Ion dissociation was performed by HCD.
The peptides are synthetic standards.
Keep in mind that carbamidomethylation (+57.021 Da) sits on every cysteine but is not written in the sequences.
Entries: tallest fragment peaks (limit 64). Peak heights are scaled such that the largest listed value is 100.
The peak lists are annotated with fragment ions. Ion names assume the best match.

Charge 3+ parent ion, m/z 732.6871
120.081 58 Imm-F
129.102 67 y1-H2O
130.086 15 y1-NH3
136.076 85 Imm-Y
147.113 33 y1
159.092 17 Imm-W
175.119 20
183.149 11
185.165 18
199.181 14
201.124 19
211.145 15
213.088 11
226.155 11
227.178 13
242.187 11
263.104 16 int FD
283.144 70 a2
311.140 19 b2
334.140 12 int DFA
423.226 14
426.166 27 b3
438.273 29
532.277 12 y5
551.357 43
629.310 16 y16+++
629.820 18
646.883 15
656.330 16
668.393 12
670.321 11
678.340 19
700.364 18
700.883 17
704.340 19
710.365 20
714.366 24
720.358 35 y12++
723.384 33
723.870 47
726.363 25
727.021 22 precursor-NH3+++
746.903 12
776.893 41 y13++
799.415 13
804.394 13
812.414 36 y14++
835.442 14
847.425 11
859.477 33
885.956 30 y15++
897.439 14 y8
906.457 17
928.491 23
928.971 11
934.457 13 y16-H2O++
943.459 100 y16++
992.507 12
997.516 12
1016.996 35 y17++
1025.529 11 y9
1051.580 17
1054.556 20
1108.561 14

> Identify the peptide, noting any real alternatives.
YFDFAINWNKHLDGDNVK [0.99]